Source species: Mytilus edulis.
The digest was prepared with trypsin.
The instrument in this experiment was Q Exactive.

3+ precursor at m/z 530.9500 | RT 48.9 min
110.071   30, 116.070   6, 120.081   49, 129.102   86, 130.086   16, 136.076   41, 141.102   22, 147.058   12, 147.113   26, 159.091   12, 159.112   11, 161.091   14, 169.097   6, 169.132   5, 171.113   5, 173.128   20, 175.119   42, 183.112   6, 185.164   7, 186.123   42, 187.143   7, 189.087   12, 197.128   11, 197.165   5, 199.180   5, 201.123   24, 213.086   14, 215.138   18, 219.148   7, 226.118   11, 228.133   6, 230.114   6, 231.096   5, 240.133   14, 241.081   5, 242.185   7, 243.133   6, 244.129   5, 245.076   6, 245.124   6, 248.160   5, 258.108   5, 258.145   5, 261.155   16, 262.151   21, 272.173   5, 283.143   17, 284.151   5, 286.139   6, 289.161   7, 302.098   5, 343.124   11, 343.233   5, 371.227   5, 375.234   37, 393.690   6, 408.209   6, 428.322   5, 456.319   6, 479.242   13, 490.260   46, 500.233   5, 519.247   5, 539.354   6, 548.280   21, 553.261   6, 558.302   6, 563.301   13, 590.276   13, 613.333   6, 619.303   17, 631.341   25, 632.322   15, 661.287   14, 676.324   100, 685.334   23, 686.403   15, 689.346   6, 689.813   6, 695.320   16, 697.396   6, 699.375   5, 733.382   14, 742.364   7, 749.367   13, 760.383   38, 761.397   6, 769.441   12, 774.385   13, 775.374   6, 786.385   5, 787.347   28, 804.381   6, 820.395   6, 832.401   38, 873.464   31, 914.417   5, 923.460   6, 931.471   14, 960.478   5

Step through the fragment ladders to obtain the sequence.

The precursor appears at m/z 530.9500 with charge 3+; its neutral mass is 1589.828 Da.

y series, C-terminal residue first, counted from water plus a proton (19.018):
y1 175.119: +156.101 = R
y2 262.151: +87.032 = S
y3 375.234: +113.083 = L/I
y4 490.260: +115.026 = D
y5 619.303: +129.043 = E
y6 676.324: +57.021 = G
y7 804.381: +128.057 = Q
Between the last y ion and the whole peptide (MH+): 786.45 = residues left unassigned

b ladder as read from the N-terminus, with a proton (1.007) as the base:
b2 242.185: +241.178 = a gap that may be K + L/I (this step gives no order)
b3 343.233: +101.048 = T
b4 456.319: +113.086 = L/I
b6 686.403: +230.084 = a gap that may be E + T (this step gives no order)

Across the two ladders, b 686.403 to the complement of y 804.381: 101.06 = T

These singly charged ions give only part of the sequence: [gap 241.178]TL[gap 230.084]TQGEDLSR. L stands for leucine or isoleucine, which have the same mass.

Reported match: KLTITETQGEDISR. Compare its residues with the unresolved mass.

KL weighs 241.179, for the gap of 241.178.
TE weighs 230.090, for the gap of 230.084.
Calculated mass 1589.826 Da; observed 1589.828 Da.

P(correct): 99%
Annotated peaks:
175.119: y1
242.185: b2
245.124: y2-17
262.151: y2
302.098: internal GED
343.233: b3
375.234: y3
393.690: y7-18^2
428.322: a4
456.319: b4
490.260: y4
539.354: b5-18
619.303: y5
676.324: y6
686.403: b6
769.441: b7-18
787.347: y7-17
804.381: y7